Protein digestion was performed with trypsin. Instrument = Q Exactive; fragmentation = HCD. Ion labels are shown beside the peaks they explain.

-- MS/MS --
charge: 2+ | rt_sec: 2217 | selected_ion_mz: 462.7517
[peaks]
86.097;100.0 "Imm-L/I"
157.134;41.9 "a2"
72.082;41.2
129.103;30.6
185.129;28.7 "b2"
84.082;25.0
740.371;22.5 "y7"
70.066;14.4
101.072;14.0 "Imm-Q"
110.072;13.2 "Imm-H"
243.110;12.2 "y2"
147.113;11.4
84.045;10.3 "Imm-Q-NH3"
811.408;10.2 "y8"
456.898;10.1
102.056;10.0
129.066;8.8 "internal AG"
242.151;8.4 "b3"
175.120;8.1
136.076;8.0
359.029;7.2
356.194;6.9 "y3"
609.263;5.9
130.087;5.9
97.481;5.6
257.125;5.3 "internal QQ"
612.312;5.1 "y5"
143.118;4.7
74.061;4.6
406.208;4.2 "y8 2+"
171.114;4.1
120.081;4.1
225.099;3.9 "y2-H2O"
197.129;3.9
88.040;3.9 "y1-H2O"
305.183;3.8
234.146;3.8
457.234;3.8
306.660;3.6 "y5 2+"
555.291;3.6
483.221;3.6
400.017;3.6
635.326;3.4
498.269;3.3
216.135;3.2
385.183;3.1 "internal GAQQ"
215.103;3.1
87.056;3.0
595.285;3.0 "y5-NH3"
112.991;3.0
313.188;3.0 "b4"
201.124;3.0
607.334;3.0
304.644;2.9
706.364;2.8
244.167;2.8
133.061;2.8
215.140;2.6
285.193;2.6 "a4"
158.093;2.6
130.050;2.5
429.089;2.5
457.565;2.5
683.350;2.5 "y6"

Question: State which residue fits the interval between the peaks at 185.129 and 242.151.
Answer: The gap comes to 57.022. The residue that fits is glycine (G), residue mass 57.021.

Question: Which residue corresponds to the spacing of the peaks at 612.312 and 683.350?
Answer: Spacing 71.038 -> alanine (A), residue mass 71.037.

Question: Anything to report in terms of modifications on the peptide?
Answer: No reportable modification.

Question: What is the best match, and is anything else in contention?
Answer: LAGAQQIHS
ID confidence: confident

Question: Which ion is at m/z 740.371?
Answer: The peak at m/z 740.371 is y7: the last 7 residues (GAQQIHS), charge 1+.

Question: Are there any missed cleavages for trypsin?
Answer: It has none.